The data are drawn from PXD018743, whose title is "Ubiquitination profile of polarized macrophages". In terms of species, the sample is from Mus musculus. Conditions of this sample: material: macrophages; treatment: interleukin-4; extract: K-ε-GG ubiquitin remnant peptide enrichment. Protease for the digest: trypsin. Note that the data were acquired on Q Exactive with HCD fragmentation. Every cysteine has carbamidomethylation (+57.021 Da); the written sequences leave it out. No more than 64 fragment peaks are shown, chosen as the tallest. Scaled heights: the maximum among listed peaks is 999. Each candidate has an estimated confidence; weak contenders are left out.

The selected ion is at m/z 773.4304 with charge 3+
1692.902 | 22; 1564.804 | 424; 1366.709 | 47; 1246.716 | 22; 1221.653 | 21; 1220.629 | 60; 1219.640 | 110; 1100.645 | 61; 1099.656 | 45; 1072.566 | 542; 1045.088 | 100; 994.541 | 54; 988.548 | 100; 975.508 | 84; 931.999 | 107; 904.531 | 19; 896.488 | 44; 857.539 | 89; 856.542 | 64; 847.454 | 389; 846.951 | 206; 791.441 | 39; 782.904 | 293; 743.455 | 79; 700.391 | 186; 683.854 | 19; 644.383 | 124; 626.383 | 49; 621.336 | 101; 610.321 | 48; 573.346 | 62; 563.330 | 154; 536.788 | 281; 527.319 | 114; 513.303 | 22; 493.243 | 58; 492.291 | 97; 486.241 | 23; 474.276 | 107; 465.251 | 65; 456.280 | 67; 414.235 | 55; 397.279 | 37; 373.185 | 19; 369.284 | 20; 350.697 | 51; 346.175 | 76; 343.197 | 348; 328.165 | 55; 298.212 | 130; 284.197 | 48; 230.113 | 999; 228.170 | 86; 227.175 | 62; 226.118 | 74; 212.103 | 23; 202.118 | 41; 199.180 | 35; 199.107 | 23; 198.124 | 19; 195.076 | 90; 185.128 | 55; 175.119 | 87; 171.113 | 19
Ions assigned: {"y1": 175.119, "y4": 492.291, "y5": 563.330, "y6": 700.391, "y6++": 350.697, "y7": 847.454, "y8": 975.508, "y9": 1072.566, "y9++": 536.788, "y10": 1219.640, "y10++": 610.321, "y11": 1366.709, "y11++": 683.854, "y13": 1564.804, "y13++": 782.904, "y14": 1692.902, "y14++": 846.951, "y15++": 896.488, "y16++": 931.999, "y17++": 988.548, "y18++": 1045.088, "b2": 230.113, "b3": 343.197, "b4": 456.280, "b5": 527.319, "b6": 626.383, "b10": 1099.656, "b11": 1246.716, "b2-H2O": 212.103, "a2": 202.118, "internal AV": 171.113, "internal IA": 185.128, "internal PQ-CO": 198.124, "internal PT": 199.107, "internal II-CO": 199.180, "internal PQ": 226.118, "internal II": 227.175, "internal VK": 228.170, "internal IAV": 284.197, "internal IIA": 298.212, "internal PTF-H2O": 328.165, "internal PTF": 346.175, "internal FPQ": 373.185, "internal IIAV": 397.279, "internal PTFF": 493.243}
Ranking:
* TQIIAVKPTFFPQFHAFGLR - 0.99
Monoisotopic mass: 2317.2735 Da
Matched intensity: 84%
Backbone bonds with an ion: 15 of 19
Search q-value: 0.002
Source protein: SWI/SNF-related matrix-associated actin-dependent regulator of chromatin subfamily A-like protein 1 (Smarcal1, Q8BJL0)
Protein positions: 551-570
Observed mass: 2317.269 Da
Order not fixed by the main ion series: T1-Q2, P8-T9, F17-L19